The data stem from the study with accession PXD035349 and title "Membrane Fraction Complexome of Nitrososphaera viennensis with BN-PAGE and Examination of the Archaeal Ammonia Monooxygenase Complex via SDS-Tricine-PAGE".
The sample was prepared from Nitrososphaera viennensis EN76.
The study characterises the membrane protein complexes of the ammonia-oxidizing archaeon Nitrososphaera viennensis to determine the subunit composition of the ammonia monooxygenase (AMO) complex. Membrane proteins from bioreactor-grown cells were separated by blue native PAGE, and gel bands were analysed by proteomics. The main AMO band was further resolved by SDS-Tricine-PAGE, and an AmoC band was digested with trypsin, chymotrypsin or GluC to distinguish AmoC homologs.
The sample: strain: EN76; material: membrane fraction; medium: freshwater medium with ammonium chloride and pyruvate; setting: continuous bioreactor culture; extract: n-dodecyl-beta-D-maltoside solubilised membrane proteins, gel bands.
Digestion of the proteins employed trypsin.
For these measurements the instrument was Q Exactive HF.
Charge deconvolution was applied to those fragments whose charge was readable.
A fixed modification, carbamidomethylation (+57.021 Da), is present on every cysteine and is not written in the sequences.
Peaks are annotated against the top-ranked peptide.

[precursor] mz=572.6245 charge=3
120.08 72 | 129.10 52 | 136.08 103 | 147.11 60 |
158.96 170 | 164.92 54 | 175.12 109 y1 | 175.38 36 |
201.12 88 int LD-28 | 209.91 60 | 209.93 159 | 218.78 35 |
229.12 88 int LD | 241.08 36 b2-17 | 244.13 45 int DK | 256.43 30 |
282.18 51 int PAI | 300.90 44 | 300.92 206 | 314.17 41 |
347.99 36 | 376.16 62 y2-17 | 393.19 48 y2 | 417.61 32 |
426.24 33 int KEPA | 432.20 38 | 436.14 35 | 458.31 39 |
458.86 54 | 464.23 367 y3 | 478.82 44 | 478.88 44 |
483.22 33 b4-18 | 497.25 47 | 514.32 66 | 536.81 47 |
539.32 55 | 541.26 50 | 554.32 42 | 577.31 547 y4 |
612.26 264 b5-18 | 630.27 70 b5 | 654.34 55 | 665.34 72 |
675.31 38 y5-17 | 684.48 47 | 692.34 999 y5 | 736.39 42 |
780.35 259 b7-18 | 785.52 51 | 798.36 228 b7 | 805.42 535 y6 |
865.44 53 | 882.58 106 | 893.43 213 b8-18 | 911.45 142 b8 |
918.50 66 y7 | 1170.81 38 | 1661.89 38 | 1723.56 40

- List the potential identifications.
  EQDKEPAILDLAW(diox)R
Chance of being right: 90%

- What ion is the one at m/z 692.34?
  m/z 692.34 is due to y5, that is, the last 5 residues (DLAWR), charge 1+.

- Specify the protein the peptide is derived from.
  Uncharacterized protein (NVIE_018560, A0A060HRG3), residues 76 to 89.

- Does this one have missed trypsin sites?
  n = 1; after K4.

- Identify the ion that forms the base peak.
  m/z 692.34 represents y5, namely the last 5 residues (DLAWR), charge 1+.